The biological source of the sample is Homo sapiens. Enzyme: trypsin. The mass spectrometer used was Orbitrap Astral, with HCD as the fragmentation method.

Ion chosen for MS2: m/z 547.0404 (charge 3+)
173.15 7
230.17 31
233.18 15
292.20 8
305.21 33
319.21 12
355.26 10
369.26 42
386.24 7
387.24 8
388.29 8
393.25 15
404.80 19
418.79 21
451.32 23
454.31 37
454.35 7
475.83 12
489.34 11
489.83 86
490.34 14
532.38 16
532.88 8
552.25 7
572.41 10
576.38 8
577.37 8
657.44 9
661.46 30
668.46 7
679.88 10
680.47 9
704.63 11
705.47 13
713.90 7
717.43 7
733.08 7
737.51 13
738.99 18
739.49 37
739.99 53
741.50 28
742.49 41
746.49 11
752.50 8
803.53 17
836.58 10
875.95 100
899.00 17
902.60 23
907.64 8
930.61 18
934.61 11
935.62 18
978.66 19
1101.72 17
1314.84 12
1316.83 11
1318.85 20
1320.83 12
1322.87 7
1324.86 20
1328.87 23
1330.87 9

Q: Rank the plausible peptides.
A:
  [+304.2071]-K[+304.2071]VAALPK[+304.2071] - fairly confident

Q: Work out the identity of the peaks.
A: b4^2+ = 489.83 | b1^2+ = 369.26 | b3^2+ = 454.31 | intact tag = 305.21 | y3 = 661.46 | y6 = 902.60 | y1 = 451.32 | b2^2+ = 418.79 | b4 = 978.66 | y5 = 803.53 | b1 = 737.51 | b2 = 836.58

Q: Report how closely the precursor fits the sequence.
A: By calculation the m/z is 547.0411, which means an error of -1.2 ppm.

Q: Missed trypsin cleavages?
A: 1 skipped, after K1.

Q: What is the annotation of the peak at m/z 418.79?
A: m/z 418.79 = b2^2+; the first 2 residues (KV), charge 2+.